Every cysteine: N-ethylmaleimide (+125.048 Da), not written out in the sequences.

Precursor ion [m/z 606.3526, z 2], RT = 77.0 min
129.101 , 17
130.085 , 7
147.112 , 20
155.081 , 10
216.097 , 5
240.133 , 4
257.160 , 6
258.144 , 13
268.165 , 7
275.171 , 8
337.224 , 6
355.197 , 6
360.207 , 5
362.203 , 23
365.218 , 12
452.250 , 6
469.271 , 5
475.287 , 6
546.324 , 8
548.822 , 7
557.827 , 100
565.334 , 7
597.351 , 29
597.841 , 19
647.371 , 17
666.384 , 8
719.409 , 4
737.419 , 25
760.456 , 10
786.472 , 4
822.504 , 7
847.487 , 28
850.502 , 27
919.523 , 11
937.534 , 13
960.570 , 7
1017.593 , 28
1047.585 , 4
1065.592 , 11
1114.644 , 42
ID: PPGLSITALSQK
Certainty: 99%
Molecular formula: C54H94N14O17 | Theoretical neutral mass: 1210.6921 Da | Matched intensity: 97% | Observed mass: 1210.691 Da
Matched peaks: 129.101 y1-H2O, 130.085 y1-NH3, 147.112 y1, 155.081 int. PG, 216.097 int. SQ, 257.160 y2-H2O, 258.144 y2-NH3, 268.165 int. PGL, 275.171 y2, 337.224 a4, 355.197 int. PGLS, 362.203 y3, 365.218 b4, 452.250 b5, 475.287 y4, 546.324 y5, 548.822 y11-H2O++, 557.827 y11++, 565.334 b6, 597.351 p-H2O++, 597.841 p-NH3++, 647.371 y6, 666.384 b7, 719.409 b8-H2O, 737.419 b8, 760.456 y7, 822.504 a9, 847.487 y8, 850.502 b9, 919.523 b10-H2O, 937.534 b10, 960.570 y9, 1017.593 y10, 1047.585 b11-H2O, 1065.592 b11, 1114.644 y11

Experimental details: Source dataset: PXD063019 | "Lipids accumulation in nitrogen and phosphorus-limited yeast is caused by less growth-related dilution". Species in the dataset: Yarrowia lipolytica and Rhodotorula toruloides. Sample conditions: strain: IFO0880; material: cells; method: label-free data-dependent acquisition, Orbitrap Fusion Lumos. Enzymatic digestion was performed using trypsin. Fragmented using HCD.